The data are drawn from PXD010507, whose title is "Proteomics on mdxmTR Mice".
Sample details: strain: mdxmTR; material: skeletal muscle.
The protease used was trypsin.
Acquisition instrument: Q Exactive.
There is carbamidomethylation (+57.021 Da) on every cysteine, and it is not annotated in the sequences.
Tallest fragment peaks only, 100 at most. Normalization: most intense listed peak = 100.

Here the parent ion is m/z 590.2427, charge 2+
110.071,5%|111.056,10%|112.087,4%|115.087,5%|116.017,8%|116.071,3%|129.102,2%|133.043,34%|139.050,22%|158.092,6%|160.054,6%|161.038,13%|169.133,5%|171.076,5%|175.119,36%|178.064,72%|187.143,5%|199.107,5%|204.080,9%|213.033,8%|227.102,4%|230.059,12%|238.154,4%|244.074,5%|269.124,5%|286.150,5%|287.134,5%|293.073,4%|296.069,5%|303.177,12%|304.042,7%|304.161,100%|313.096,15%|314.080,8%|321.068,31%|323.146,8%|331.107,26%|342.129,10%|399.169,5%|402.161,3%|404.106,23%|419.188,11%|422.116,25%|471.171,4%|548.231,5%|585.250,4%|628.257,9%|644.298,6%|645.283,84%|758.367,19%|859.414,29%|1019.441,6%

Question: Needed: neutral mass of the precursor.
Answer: A neutral mass of 1178.471 Da follows from (m/z − 1.00728) × 2.

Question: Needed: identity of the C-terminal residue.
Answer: R, that is, arginine.

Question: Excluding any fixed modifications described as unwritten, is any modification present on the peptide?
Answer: Yes, specifically deamidation on Q8.

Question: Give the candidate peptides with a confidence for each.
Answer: CCTLPEDQ[Deamidated]R
Confidence: 0.99

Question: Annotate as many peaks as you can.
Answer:
ion	m/z
y1	175.119
y2	304.161
y3	419.188
y4	548.231
y5	645.283
y5²⁺	323.146
y6	758.367
y7	859.414
y8	1019.441
b2	321.068
b3	422.116
y1-NH3	158.092
y2-H2O	286.150
y2-NH3	287.134
y3-NH3	402.161
y5-NH3	628.257
b3-H2O	404.106
a1	133.043
a2	293.073
int. PE-CO	199.107
int. PE	227.102
int. PED	342.129
int. PEDQ[Deamidated]	471.171
imm R-NH3	112.087

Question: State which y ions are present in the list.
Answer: y1, y2, y3, y4, y5, y6, y7 and y8.